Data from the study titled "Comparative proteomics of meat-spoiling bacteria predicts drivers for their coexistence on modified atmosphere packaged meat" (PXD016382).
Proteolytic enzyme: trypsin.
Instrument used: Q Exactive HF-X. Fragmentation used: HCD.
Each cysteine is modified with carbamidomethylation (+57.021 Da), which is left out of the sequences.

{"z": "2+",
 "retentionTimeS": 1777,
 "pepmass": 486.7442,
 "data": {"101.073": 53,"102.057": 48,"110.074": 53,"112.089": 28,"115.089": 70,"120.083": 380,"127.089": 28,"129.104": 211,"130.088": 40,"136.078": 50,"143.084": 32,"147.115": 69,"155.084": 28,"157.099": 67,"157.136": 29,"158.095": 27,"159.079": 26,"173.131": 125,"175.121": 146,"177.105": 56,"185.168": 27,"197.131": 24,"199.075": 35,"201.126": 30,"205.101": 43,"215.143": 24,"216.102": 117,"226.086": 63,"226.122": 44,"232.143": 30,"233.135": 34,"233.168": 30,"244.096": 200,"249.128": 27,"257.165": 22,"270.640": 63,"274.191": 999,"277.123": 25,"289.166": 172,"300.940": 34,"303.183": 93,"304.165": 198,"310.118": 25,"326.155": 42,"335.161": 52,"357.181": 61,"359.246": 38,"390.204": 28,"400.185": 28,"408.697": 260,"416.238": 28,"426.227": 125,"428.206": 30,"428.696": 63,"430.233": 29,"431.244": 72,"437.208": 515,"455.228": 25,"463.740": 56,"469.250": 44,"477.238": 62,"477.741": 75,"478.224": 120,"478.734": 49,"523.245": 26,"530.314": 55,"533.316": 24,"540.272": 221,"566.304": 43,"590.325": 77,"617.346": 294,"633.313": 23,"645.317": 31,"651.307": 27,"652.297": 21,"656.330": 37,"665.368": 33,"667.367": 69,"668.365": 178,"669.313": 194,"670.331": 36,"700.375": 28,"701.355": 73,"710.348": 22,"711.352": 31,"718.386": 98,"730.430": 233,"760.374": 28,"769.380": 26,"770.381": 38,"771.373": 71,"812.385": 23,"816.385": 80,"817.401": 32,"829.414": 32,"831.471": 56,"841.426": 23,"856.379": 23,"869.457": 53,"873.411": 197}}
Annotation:
m/z 102.057: E immonium
m/z 110.074: H immonium
m/z 112.089: R-NH3 immonium
m/z 120.083: F immonium
m/z 129.104: a2
m/z 157.099: b2
m/z 158.095: y1-NH3
m/z 175.121: y1
m/z 205.101: y4-NH3(2+)
m/z 216.102: internal EN-CO
m/z 226.086: internal EN-H2O
m/z 232.143: y2
m/z 244.096: internal EN
m/z 249.128: internal FE-CO
m/z 270.640: y5(2+)
m/z 277.123: internal FE
m/z 289.166: y3
m/z 326.155: y6-H2O(2+)
m/z 335.161: y6(2+)
m/z 400.185: y7-NH3(2+)
m/z 408.697: y7(2+)
m/z 426.227: y4
m/z 428.206: y8-H2O(2+)
m/z 428.696: y8-NH3(2+)
m/z 437.208: y8(2+)
m/z 477.741: p-H2O(2+)
m/z 478.224: p-NH3(2+)
m/z 523.245: y5-NH3
m/z 540.272: y5
m/z 651.307: y6-H2O
m/z 669.313: y6
m/z 816.385: y7
m/z 856.379: y8-NH3
m/z 873.411: y8
Best candidate: VGFENHGGR
How sure: 0.99
Could also be: none close
Precursor mass error: +17.0 ppm
Explained intensity: 46%
Cleavages seen: 8 of 8
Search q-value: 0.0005